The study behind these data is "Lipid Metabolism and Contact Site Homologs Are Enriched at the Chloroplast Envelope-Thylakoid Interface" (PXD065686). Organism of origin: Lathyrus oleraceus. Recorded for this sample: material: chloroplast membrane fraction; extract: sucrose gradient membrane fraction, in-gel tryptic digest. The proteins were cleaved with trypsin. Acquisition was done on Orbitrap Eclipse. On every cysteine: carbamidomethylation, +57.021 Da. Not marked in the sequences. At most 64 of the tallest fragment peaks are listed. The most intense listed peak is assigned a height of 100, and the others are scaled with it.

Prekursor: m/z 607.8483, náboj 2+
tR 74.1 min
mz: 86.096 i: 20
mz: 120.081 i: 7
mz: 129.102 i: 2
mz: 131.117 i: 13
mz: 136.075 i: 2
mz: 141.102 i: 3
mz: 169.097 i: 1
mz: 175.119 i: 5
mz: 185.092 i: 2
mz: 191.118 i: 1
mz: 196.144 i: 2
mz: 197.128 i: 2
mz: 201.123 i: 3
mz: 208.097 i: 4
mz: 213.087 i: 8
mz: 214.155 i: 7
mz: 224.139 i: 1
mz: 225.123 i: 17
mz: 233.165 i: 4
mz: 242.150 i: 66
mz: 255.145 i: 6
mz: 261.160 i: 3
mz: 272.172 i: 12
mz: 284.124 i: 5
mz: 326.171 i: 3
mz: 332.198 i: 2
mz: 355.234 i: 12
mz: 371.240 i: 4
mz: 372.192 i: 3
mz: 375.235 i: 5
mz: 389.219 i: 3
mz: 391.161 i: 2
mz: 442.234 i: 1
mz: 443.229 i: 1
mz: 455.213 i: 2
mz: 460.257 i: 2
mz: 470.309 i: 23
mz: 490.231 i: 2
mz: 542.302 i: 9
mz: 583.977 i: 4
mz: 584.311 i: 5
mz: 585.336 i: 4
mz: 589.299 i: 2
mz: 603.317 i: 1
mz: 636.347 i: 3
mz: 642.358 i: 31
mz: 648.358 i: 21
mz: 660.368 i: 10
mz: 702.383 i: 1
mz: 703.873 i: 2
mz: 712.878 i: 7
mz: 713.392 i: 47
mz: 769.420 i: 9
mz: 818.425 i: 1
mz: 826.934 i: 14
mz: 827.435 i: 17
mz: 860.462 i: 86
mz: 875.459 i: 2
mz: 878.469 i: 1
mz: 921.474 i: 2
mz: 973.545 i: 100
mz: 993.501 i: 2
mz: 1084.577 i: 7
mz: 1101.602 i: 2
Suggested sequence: IQIFAGDVVPR (confident, 99%)
Modified residues: none | Formula: C56H91N15O15 | Error: +0.1 ppm | Bond coverage: 10 of 10 | From protein: Uncharacterized protein (KIW84_054080, A0A9D4WUV4) | Location: 232-242 | Stretches of unproven order: none
Assigned peaks: 175.119 = y(1) | 272.172 = y(2) | 371.240 = y(3) | 470.309 = y(4) | 585.336 = y(5) | 642.358 = y(6) | 713.392 = y(7) | 860.462 = y(8) | 973.545 = y(9) | 1101.602 = y(10) | 242.150 = b(2) | 355.234 = b(3) | 255.145 = y(2)-NH3 | 1084.577 = y(10)-NH3 | 542.302 = y(10)-H2O(2+) | 224.139 = b(2)-H2O | 225.123 = b(2)-NH3 | 827.435 = b(8)-NH3 | 214.155 = a(2) | 197.128 = VP internal | 233.165 = IF-CO internal | 261.160 = IF internal | 332.198 = IFA internal | 389.219 = QIF internal | 391.161 = FAGD internal | 460.257 = QIFA internal | 86.096 = immonium L/I | 120.081 = immonium F